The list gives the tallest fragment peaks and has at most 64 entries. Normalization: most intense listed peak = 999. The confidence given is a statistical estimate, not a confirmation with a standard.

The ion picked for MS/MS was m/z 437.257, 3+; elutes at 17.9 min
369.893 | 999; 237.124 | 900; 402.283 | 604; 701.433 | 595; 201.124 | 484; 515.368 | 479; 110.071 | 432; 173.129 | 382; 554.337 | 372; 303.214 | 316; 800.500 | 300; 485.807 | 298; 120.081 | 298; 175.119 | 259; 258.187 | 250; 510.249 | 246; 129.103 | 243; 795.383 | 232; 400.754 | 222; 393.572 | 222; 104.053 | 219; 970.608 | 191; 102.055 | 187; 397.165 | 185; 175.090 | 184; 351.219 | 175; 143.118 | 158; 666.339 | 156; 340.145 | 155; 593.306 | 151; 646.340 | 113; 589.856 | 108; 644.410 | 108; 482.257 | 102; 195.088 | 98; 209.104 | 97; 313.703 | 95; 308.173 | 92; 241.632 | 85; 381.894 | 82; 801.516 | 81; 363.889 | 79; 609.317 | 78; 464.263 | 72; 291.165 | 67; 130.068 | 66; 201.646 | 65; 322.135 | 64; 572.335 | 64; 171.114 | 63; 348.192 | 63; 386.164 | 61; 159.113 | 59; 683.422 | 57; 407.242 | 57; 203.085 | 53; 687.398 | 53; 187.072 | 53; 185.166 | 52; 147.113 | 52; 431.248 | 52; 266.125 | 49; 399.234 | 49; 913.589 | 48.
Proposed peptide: MAHGIVGELVKR [strong]
Modified residues: none; Monoisotopic mass: 1308.7336 Da; Intensity explained: 71%; Taxon: Methanococcus maripaludis; Precursor neutral mass: 1308.749 Da
Peak labels:
  369.893 y10+++
  402.283 y3
  701.433 y6
  515.368 y4
  110.071 immonium H
  554.337 y10++
  303.214 y2
  800.500 y7
  485.807 y9++
  175.119 y1
  258.187 y4++
  510.249 b5
  795.383 b8
  400.754 y7++
  393.572 y11+++
  104.053 immonium M
  970.608 y9
  102.055 immonium E
  397.165 b4
  175.090 a2
  351.219 y6++
  143.118 internal-GI-CO
  666.339 b7
  340.145 b3
  589.856 y11++
  644.410 y5
  482.257 a5
  195.088 internal-HG
  209.104 internal-AH
  313.703 y5-H2O++
  308.173 internal-HGI
  609.317 b6
  201.646 y3++
  322.135 b3-H2O
  171.114 internal-GI
  683.422 y6-H2O
  407.242 internal-HGIV
  203.085 b2
  187.072 internal-GE
  431.248 parent-H2O+++
  266.125 internal-AHG
  913.589 y8

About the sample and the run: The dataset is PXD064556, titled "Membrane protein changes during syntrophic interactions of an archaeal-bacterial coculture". The study covers Nitratidesulfovibrio vulgaris str. Hildenborough and Methanococcus maripaludis S2. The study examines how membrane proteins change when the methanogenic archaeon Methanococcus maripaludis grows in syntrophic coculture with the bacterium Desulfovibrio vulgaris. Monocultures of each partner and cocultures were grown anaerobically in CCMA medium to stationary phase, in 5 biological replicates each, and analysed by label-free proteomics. Recorded for this sample: treatment: monoculture; material: whole cells; medium: CCMA medium, anaerobic, 37 °C; time: stationary phase. Digestion: trypsin. Instrument = Orbitrap Exploris 480; fragmentation = HCD.